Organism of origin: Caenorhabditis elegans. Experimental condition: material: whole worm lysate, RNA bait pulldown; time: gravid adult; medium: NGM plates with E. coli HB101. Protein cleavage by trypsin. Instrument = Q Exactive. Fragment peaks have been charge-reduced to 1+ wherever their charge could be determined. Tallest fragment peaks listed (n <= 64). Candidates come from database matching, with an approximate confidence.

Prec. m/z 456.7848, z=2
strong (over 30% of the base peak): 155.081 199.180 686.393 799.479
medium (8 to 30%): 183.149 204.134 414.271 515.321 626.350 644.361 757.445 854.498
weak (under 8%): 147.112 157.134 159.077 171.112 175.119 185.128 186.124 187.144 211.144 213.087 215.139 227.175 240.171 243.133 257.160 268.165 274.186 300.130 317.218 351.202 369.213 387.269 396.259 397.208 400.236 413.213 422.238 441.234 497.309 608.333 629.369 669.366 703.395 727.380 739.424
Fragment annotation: 175.12: y1; 274.19: y2; 387.27: y3; 515.32: y4; 629.37: y5; 686.39: y6; 799.48: y7; 400.24: y7++; 227.18: b2; 257.16: y2-NH3; 669.37: y6-NH3; 199.18: a2; 171.11: int LG; 300.13: int GNQ; 413.21: int LGNQ
Candidates, best first: {"ILGNQIVR": "99%"}
Formula: C40H73N13O11; Calculated mass: 911.5553 Da; Error: -0.2 ppm; Matched intensity: 52%; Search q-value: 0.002; Source protein: Inositol hexakisphosphate and diphosphoinositol-pentakisphosphate kinase (F46F11.1, P91309); Protein positions: 316-323; Measured neutral mass: 911.555 Da; Order not shown by the fragments: none